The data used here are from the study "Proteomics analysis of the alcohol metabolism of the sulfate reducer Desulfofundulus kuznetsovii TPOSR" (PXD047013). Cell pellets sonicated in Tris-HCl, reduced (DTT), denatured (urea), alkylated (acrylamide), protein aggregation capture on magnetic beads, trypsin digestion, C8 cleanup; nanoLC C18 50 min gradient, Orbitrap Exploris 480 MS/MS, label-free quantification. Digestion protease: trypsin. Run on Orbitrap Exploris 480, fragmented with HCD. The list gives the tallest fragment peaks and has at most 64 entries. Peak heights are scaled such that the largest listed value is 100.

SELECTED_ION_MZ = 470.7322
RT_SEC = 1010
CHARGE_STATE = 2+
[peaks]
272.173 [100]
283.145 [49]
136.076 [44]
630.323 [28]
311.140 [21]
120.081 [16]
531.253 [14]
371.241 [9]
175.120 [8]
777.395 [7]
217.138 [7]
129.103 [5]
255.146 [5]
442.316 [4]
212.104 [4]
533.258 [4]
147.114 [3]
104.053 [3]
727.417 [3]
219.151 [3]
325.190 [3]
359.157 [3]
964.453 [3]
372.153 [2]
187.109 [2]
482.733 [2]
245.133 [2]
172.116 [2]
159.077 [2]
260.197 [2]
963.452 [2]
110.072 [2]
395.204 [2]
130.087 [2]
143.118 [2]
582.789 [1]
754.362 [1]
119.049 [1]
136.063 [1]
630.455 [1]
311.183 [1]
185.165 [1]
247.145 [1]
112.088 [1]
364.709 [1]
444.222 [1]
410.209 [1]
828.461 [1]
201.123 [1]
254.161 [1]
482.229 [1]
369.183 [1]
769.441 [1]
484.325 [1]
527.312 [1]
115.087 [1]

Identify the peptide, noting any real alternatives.
YFVSGDPR
Match confidence: near certain, 99%

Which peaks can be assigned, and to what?
m/z 112.088: immonium R-NH3
m/z 120.081: immonium F
m/z 136.076: immonium Y
m/z 175.120: y1
m/z 187.109: VS internal
m/z 219.151: FV-CO internal
m/z 247.145: FV internal
m/z 254.161: y2-H2O
m/z 255.146: y2-NH3
m/z 272.173: y2
m/z 283.145: a2
m/z 311.140: b2
m/z 359.157: VSGD internal
m/z 410.209: b3
m/z 444.222: y4
m/z 531.253: y5
m/z 630.323: y6
m/z 777.395: y7

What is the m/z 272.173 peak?
The ion y2 accounts for m/z 272.173: the last 2 residues (PR), charge 1+.